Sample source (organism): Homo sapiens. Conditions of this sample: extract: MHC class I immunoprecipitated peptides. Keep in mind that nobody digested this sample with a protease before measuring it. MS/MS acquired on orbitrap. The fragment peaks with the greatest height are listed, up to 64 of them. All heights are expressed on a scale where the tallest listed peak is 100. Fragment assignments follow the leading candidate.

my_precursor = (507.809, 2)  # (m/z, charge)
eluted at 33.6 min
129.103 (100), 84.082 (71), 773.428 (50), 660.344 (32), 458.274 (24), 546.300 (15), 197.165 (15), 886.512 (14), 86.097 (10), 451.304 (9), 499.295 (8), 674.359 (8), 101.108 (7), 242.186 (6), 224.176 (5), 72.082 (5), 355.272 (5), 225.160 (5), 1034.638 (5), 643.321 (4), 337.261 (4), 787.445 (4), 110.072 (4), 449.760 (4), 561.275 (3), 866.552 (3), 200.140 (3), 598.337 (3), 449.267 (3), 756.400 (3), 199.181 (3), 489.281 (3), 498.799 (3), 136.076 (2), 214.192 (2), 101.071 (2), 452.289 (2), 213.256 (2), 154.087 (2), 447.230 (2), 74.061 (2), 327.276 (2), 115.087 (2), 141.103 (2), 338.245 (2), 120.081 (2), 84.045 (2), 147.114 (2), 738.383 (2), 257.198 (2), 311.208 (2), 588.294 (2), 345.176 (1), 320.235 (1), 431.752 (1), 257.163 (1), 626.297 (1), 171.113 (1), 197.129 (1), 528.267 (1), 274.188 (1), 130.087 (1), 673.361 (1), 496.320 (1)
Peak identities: {"274.188": "y2", "489.281": "y4", "546.300": "y5", "660.344": "y6", "773.428": "y7", "886.512": "y8", "242.186": "b2", "355.272": "b3", "449.267": "b8²⁺", "257.163": "y2-NH3", "643.321": "y6-NH3", "756.400": "y7-NH3", "224.176": "b2-H2O", "225.160": "b2-NH3", "337.261": "b3-H2O", "338.245": "b3-NH3", "451.304": "b4-H2O", "452.289": "b4-NH3", "101.108": "a1", "214.192": "a2", "327.276": "a3", "498.799": "prec-H2O²⁺", "499.295": "prec-NH3²⁺", "72.082": "Imm-V", "84.045": "Imm-Q-NH3", "84.082": "Imm-K-NH3", "86.097": "Imm-L/I", "101.071": "Imm-Q"}
Match: KLLNGSQRV, probability 99%
PTMs: none; Molecular formula: C43H79N15O13; Backbone bonds with an ion: 7 of 8; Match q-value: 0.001; Taxon: Homo sapiens; Neutral mass: 1013.603 Da; Residues the ladder does not order: S6-Q7